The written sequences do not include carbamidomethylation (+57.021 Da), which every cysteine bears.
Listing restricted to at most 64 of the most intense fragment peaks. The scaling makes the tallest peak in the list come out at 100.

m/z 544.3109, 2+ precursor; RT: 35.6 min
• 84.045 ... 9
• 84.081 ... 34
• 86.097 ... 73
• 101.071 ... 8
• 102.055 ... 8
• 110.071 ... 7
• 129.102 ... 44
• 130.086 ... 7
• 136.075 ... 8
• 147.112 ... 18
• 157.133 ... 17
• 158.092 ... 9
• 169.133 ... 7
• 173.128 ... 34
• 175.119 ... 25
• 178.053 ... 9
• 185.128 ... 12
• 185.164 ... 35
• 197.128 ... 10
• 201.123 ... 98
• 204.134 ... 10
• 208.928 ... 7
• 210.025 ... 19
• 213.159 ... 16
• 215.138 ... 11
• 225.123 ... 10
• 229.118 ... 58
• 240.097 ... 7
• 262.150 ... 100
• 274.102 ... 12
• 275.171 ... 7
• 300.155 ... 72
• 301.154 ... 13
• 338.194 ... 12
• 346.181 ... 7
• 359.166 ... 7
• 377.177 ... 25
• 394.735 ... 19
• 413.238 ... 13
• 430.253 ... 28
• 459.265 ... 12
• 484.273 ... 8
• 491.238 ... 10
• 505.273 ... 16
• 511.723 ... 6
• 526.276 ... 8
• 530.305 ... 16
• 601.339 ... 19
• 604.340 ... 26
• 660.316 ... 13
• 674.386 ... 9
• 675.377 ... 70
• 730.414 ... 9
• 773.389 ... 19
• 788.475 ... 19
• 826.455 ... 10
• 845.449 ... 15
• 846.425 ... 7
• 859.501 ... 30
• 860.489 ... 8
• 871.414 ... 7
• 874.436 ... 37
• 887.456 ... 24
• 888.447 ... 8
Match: DIAIAVKN[Deamidated]SR, 0.99
Calculated monoisotopic mass: 1086.6033 Da | Protein match: Small ribosomal subunit protein bS18 (rpsR, A0A9R0P8A0) | Protein positions: 61-70 | Measured neutral mass: 1086.607 Da | Order not shown by the fragments: D1-I2
Peaks accounted for: [(175.119, "y1"), (262.150, "y2"), (377.177, "y3"), (505.273, "y4"), (604.340, "y5"), (675.377, "y6"), (338.194, "y6++"), (394.735, "y7++"), (859.501, "y8"), (430.253, "y8++"), (229.118, "b2"), (300.155, "b3"), (413.238, "b4"), (484.273, "b5"), (158.092, "y1-NH3"), (359.166, "y3-H2O"), (201.123, "a2"), (157.133, "int. IA-CO"), (185.128, "int. IA"), (84.081, "immonium K-NH3"), (86.097, "immonium L/I")]

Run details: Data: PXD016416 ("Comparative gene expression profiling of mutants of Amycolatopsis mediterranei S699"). Sample organism: Amycolatopsis mediterranei S699. Enzyme used for proteolysis: trypsin. Instrument used: Q Exactive.